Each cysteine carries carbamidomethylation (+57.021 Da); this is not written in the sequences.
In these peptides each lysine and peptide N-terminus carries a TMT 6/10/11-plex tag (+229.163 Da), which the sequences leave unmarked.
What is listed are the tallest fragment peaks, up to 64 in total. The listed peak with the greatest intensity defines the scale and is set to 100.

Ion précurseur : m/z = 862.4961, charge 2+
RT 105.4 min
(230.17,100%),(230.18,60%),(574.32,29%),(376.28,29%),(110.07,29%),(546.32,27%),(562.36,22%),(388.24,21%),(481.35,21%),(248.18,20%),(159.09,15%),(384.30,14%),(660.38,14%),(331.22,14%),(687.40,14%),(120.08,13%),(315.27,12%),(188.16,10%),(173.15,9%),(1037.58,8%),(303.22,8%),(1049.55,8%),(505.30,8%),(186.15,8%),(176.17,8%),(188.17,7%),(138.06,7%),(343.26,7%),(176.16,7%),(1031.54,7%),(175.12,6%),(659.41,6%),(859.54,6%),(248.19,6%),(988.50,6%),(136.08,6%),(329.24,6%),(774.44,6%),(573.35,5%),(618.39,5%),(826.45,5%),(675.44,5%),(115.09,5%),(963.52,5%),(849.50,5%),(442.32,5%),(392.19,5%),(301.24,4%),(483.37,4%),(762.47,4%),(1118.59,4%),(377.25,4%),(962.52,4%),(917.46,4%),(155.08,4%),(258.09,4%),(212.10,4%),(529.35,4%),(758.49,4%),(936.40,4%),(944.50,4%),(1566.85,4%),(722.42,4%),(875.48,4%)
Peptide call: TGWISTSSIWK (confident, 99%)
Monoisotopic mass: 1722.9711 Da; Mass error: +3.8 ppm; Bond coverage: 10 of 10; Protein: Isoleucine--tRNA ligase, mitochondrial (IARS2, Q9NSE4); Position in protein: 861-871; Neutral mass: 1722.978 Da; Stretches of unproven order: none
What each peak is:
(230.17,100%) whole tag,(230.18,60%) none,(574.32,29%) b(3),(376.28,29%) y(1),(110.07,29%) none,(546.32,27%) a(3),(562.36,22%) y(2),(388.24,21%) b(2),(481.35,21%) none,(248.18,20%) none,(159.09,15%) immonium W,(384.30,14%) none,(660.38,14%) none,(331.22,14%) b(1),(687.40,14%) b(4),(120.08,13%) none,(315.27,12%) none,(188.16,10%) none,(173.15,9%) none,(1037.58,8%) y(7),(303.22,8%) a(1),(1049.55,8%) b(8),(505.30,8%) none,(186.15,8%) none,(176.17,8%) none,(188.17,7%) none,(138.06,7%) none,(343.26,7%) none,(176.16,7%) none,(1031.54,7%) b(8)-H2O,(175.12,6%) none,(659.41,6%) a(4),(859.54,6%) none,(248.19,6%) none,(988.50,6%) none,(136.08,6%) none,(329.24,6%) none,(774.44,6%) b(5),(573.35,5%) none,(618.39,5%) none,(826.45,5%) none,(675.44,5%) y(3),(115.09,5%) none,(963.52,5%) none,(849.50,5%) y(5),(442.32,5%) none,(392.19,5%) none,(301.24,4%) none,(483.37,4%) none,(762.47,4%) y(4),(1118.59,4%) none,(377.25,4%) none,(962.52,4%) b(7),(917.46,4%) none,(155.08,4%) none,(258.09,4%) none,(212.10,4%) none,(529.35,4%) none,(758.49,4%) none,(936.40,4%) none,(944.50,4%) b(7)-H2O,(1566.85,4%) none,(722.42,4%) none,(875.48,4%) b(6)

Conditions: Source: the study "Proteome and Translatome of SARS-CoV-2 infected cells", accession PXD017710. Organism of origin: Homo sapiens. Sample conditions: run type: fraction series; material: cells; fraction: 8. The proteins were cleaved with trypsin. Instrument: Q Exactive HF, HCD.